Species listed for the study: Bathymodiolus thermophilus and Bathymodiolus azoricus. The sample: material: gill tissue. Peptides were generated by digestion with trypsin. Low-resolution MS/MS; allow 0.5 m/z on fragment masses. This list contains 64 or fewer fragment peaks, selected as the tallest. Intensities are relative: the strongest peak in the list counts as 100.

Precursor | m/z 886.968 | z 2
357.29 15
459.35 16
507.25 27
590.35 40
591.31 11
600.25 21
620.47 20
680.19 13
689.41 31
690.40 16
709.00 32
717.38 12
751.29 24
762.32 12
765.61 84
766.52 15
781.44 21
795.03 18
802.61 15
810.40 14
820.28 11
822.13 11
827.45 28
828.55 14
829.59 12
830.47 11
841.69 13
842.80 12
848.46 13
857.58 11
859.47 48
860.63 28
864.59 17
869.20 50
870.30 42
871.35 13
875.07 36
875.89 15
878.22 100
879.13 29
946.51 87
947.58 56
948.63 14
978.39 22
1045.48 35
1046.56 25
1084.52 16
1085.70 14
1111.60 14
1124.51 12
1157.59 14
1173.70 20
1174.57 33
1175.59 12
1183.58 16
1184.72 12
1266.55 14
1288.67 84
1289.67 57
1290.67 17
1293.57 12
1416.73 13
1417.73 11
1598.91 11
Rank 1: NELKDQVSGLVMQGVR
Conf.: confident
Mods: none
Explained intensity: 61%
Bonds covered: 12 of 15
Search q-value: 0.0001
Stretches of unproven order: N1-E2, Q13-V15
Fragment ions: b3 at 357.29, y4 at 459.35, y5 at 590.35, y5+i at 591.31, b5 at 600.25, y6 at 689.41, y6+i at 690.40, y13^2 at 709.00, y14^2 at 765.61, y7 at 802.61, b7-17 at 810.40, b7 at 827.45, b7+i at 828.55, y8 at 859.47, y8+i at 860.63, precursor-18^2 at 878.22, y9 at 946.51, y9+i at 947.58, y10 at 1045.48, y10+i at 1046.56, b10 at 1084.52, b10+i at 1085.70, y11 at 1173.70, b11 at 1183.58, b11+i at 1184.72, y12 at 1288.67, y12+i at 1289.67, y13 at 1416.73, y13+i at 1417.73, b15 at 1598.91